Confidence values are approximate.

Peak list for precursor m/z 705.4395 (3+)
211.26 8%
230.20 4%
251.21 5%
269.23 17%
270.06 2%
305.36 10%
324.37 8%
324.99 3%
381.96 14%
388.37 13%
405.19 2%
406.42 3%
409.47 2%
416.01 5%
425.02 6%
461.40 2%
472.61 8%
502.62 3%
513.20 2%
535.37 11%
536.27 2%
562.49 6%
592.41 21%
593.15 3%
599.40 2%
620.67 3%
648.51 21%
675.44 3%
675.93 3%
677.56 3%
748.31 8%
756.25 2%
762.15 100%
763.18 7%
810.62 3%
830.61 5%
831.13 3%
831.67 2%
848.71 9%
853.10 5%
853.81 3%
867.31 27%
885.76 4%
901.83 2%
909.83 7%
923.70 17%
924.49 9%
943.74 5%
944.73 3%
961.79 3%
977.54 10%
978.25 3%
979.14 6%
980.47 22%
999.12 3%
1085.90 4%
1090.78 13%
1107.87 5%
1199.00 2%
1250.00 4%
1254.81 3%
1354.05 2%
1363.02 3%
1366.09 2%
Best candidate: [+304.2071]-TEILSLEK[+304.2071]PLLLH
Estimated confidence: near certain
Formula: C86[13C]14H170N18[15N]4O26 | Calculated mass: 2113.3008 Da | Bond coverage: 12 of 12 | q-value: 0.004 | Observed mass: 2113.297 Da | Peptide ends: one end was not made by the enzyme
Annotated peaks:
211.26 8% unassigned
230.20 4% unassigned
251.21 5% y2-H2O
269.23 17% y2
270.06 2% unassigned
305.36 10% unassigned
324.37 8% unassigned
324.99 3% unassigned
381.96 14% unassigned
388.37 13% unassigned
405.19 2% unassigned
406.42 3% b1
409.47 2% unassigned
416.01 5% unassigned
425.02 6% unassigned
461.40 2% unassigned
472.61 8% unassigned
502.62 3% unassigned
513.20 2% y6²⁺
535.37 11% b2
536.27 2% b2 13C
562.49 6% unassigned
592.41 21% y5
593.15 3% unassigned
599.40 2% unassigned
620.67 3% unassigned
648.51 21% b3
675.44 3% unassigned
675.93 3% unassigned
677.56 3% y9²⁺
748.31 8% unassigned
756.25 2% unassigned
762.15 100% b8²⁺
763.18 7% unassigned
810.62 3% b9²⁺
830.61 5% b5-H2O
831.13 3% unassigned
831.67 2% unassigned
848.71 9% b5
853.10 5% unassigned
853.81 3% unassigned
867.31 27% b10²⁺
885.76 4% unassigned
901.83 2% unassigned
909.83 7% unassigned
923.70 17% b11²⁺
924.49 9% unassigned
943.74 5% unassigned
944.73 3% unassigned
961.79 3% b6
977.54 10% unassigned
978.25 3% unassigned
979.14 6% unassigned
980.47 22% b12²⁺
999.12 3% unassigned
1085.90 4% unassigned
1090.78 13% b7
1107.87 5% unassigned
1199.00 2% unassigned
1250.00 4% unassigned
1254.81 3% unassigned
1354.05 2% y9
1363.02 3% unassigned
1366.09 2% unassigned

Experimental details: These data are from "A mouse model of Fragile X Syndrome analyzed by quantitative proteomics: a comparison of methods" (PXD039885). The biological source of the sample is Mus musculus. Recorded for this sample: material: cerebellum; tmt mix: wild type and Fmr1 knockout. The digest was prepared with trypsin. The instrument in this experiment was Orbitrap Eclipse; ions were fragmented by HCD. Fragment tolerance: 0.5 m/z.